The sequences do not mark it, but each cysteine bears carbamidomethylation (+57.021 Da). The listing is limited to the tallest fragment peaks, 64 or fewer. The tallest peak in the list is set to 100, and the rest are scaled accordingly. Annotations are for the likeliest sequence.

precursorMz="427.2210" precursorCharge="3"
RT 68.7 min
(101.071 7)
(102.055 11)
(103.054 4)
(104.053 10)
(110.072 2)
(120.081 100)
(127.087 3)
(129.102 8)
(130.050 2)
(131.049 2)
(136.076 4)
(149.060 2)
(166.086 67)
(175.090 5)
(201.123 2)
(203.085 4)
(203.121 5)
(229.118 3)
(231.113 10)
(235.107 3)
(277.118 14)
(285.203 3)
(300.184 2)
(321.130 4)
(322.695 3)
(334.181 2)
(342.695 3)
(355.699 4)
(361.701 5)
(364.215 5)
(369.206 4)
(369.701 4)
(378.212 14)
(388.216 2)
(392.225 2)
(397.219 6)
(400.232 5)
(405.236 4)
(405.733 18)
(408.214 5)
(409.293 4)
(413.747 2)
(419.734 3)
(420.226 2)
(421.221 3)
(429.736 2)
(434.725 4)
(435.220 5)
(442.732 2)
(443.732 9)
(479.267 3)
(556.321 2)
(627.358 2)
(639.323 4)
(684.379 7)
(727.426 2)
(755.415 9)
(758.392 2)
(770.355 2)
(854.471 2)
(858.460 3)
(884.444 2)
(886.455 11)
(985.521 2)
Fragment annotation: y1+ at 166.086, b2+ at 285.203, b3+ at 400.232, b5+ at 556.321, b6+ at 684.379, b6++ at 342.695, b7+ at 755.415, b7++ at 378.212, b8+ at 886.455, b8++ at 443.732, b9+ at 985.521, y2-H2O+ at 277.118, b6-NH3++ at 334.181, b7-H2O++ at 369.206, b7-NH3++ at 369.701, b8-H2O++ at 434.725, b8-NH3++ at 435.220, a8+ at 858.460, p-H2O+++ at 421.221, AM-CO internal at 175.090, VE-CO internal at 201.123, AM internal at 203.085, VE internal at 229.118, imm. Q at 101.071, imm. E at 102.055, imm. M at 104.053, imm. F at 120.081
What it could be:
  RKN(+0.98)GVQAMVEF (prob. 98%)
Elemental formula: C55H90N16O17S
Error: +1.6 ppm
Explained intensity: 69%
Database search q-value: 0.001
Precursor neutral mass: 1278.641 Da
Order not shown by the fragments: R1-K2, G4-V5

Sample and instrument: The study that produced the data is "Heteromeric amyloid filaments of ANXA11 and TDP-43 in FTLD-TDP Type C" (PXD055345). The specimen is from Homo sapiens. Recorded for this sample: material: prefrontal cortex, sarkosyl-insoluble filament extract; clinical group: FTLD-TDP type C; extract: sarkosyl-insoluble, chymotrypsin digest; fraction: 3. Digest: chymotrypsin. MS2 spectra: HCD, acquired on Q Exactive Plus.